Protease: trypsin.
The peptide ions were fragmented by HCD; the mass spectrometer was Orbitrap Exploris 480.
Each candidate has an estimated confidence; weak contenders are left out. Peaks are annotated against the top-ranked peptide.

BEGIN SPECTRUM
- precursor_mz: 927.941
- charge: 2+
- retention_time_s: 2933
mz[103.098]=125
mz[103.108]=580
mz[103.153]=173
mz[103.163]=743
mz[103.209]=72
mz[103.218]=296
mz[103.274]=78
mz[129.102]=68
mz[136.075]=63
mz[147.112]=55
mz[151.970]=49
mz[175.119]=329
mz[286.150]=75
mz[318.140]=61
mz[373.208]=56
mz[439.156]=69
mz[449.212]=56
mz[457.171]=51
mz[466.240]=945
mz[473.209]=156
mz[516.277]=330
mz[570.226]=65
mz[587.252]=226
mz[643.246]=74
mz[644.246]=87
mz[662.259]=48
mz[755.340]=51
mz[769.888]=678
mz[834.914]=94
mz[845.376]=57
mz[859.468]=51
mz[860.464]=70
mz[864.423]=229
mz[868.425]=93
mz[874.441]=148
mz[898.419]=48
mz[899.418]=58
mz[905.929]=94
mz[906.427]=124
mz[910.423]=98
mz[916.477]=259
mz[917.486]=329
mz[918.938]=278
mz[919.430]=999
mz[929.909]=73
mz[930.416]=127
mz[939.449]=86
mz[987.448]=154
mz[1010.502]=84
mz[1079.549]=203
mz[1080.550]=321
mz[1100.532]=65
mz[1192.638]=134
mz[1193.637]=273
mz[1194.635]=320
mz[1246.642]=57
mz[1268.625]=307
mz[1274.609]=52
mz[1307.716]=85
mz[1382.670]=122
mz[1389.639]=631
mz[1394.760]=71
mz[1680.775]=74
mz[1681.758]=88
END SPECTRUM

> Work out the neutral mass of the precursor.
A neutral mass of 1853.867 Da follows from (m/z − 1.00728) × 2.

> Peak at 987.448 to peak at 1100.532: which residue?
Difference 113.084, in line with leucine or isoleucine (L/I) (residue mass 113.084).

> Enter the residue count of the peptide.
It has 16 residues.

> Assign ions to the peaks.
m/z 175.119: y1 +R
m/z 466.240: y3 +YQ
m/z 845.376: y6 +TYD
m/z 987.448: y8 +AA
m/z 1100.532: y9 +L
m/z 1268.625: y11 +PA
m/z 1382.670: y12 +N
m/z 769.888: y13++ +R
m/z 473.209: b4
m/z 587.252: b5 +N
m/z 755.340: b7 +PA
m/z 868.425: b8 +L
m/z 1010.502: b10 +AA
m/z 1274.609: b12 +TY
m/z 1389.639: b13 +D
m/z 286.150: y2-NH3
m/z 449.212: y3-NH3
m/z 570.226: b5-NH3
m/z 918.938: parent-H2O++
m/z 919.430: parent-NH3++
m/z 136.075: imm. Y

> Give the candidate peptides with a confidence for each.
NSDRNPALAATYDYQR - very high

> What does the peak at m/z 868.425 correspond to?
Peak at m/z 868.425, assigned b8: the first 8 residues (NSDRNPAL), charge 1+.

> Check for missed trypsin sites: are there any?
1: after R4.

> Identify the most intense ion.
The m/z 919.430 peak is parent-NH3++, meaning the whole peptide after loss of ammonia.